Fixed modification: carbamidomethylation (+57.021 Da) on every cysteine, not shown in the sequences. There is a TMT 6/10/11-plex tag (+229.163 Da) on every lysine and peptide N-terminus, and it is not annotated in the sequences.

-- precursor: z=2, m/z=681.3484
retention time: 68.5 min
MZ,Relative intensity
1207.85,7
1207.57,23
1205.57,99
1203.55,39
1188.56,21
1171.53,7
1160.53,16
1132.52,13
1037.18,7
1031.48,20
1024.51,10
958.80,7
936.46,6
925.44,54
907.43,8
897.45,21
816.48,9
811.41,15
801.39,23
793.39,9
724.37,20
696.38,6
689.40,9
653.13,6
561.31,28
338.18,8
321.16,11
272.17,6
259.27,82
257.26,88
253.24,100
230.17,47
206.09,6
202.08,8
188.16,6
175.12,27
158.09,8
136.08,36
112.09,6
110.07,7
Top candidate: TTEYSNVYR
Conf.: 0.99
PTMs: only the fixed ones
Formula: C57[13C]4H93N14[15N]O20
Monoisotopic mass: 1360.6826 Da
Explained intensity: 38%
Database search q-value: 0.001
Source protein: Uncharacterized protein (MGAL_10B032242, A0A8B6H2V7)
Stretches of unproven order: T2-E3
Labelled peaks:
  175.12 y1
  338.18 y2
  801.39 y6
  1031.48 y8
  561.31 b3
  724.37 b4
  811.41 b5
  925.44 b6
  1024.51 b7
  158.09 y1-NH3
  321.16 y2-NH3
  793.39 b5-H2O
  907.43 b6-H2O
  696.38 a4
  897.45 a6
  112.09 imm R-NH3
  136.08 imm Y
  230.17 whole tag

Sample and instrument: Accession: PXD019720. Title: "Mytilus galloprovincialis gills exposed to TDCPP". The sample was obtained from Mytilus galloprovincialis. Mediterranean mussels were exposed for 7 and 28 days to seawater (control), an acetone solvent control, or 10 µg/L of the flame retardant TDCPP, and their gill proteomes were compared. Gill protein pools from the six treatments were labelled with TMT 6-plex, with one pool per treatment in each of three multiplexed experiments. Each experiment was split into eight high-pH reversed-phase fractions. Experimental condition: run type: fraction series; material: gills; mixed conditions: control, solvent control (acetone) and TDCPP 10 µg/L at 7 and 28 days; extract: high pH reversed-phase peptide fraction; fraction: fraction 2. The protease here was trypsin. Which instrument? LTQ Orbitrap Elite.